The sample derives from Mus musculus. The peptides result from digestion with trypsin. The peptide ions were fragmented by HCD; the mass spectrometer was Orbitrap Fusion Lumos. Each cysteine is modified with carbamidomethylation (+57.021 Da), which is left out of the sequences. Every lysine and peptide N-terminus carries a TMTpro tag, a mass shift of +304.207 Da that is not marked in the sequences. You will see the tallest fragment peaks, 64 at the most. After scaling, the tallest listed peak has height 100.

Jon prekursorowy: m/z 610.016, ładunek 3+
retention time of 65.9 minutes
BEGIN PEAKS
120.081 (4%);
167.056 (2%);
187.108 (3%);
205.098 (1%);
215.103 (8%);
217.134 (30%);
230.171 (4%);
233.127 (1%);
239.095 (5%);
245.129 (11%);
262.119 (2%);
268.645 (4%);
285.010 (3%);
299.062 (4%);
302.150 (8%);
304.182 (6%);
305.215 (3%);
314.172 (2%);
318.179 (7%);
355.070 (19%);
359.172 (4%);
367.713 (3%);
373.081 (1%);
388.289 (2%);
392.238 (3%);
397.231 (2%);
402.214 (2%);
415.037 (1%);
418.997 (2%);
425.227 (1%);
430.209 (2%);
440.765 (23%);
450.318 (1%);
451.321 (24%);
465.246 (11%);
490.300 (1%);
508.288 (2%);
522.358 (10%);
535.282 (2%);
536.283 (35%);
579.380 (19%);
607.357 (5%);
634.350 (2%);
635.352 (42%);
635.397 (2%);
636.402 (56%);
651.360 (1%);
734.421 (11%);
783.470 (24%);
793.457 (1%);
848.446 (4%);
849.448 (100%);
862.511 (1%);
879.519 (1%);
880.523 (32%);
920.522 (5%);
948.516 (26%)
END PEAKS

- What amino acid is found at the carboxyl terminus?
  K, that is, lysine.

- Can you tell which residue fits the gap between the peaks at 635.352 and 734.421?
  The spacing comes out at 99.069. That corresponds to valine (V), residue mass 99.068.

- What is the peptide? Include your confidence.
  CAVVDVPFGGAK (confidence 99%)

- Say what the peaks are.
  Imm-F at 120.08, internal VD-CO at 187.11, internal FG at 205.10, internal VD at 215.10, internal PF-CO at 217.13, internal PF at 245.13, internal FGG at 262.12, internal PFG at 302.15, intact tag at 305.22, internal VVD at 314.17, internal PFGG at 359.17, y5++ at 392.24, internal PFGGA at 430.21, y6++ at 440.77, y1+ at 451.32, b1+ at 465.25, y7++ at 490.30, a2+ at 508.29, y2+ at 522.36, b2+ at 536.28, y3+ at 579.38, a3+ at 607.36, b3+ at 635.35, y4+ at 636.40, b4+ at 734.42, y5+ at 783.47, b5+ at 849.45, y6+ at 880.52, a6+ at 920.52, b6+ at 948.52

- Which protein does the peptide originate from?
  Glutamate dehydrogenase 1, mitochondrial (Glud1, P26443), residues 172 to 183.